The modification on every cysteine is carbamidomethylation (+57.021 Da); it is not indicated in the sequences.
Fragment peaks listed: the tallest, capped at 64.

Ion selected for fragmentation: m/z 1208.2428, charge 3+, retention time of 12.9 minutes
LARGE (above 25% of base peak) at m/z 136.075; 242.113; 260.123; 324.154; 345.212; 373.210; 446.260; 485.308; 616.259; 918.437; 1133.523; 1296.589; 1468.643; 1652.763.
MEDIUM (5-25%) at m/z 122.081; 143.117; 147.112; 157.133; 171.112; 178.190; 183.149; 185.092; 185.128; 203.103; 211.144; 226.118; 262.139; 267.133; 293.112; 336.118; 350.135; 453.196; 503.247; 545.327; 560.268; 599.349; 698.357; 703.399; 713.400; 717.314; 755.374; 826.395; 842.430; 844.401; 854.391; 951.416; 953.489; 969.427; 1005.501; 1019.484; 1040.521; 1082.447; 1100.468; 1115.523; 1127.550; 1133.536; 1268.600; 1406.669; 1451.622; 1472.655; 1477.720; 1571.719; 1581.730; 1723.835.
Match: RPGTSQAGYTNYGDIAVATTEDNLSSSYSAVALDK
Chance of being right: 0.99
Competing matches: none found
Monoisotopic mass: 3621.7071 Da; Bonds covered: 17 of 34; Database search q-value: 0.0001; Neutral mass: 3621.707 Da
Peak identities: imm(Y) (136.08), internal-AV-CO (143.12), y1+ (147.11), internal-IA-CO (157.13), internal-AV (171.11), internal-TT-H2O (185.09), internal-IA (185.13), internal-TT (203.10), y2+ (262.14), internal-YGD (336.12), internal-VATT (373.21), y4+ (446.26), y5+ (545.33), b7+ (698.36), y7+ (703.40), b8+ (755.37), b9+ (918.44), y9+ (953.49), b10+ (1019.48), y10+ (1040.52), b11-H2O+ (1115.52), y11+ (1127.55), b11+ (1133.54), a12+ (1268.60), b12+ (1296.59), b14-NH3+ (1451.62), b14+ (1468.64), b15+ (1581.73), b16+ (1652.76)

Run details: Digestion enzyme: trypsin. Which instrument? Orbitrap Fusion Lumos.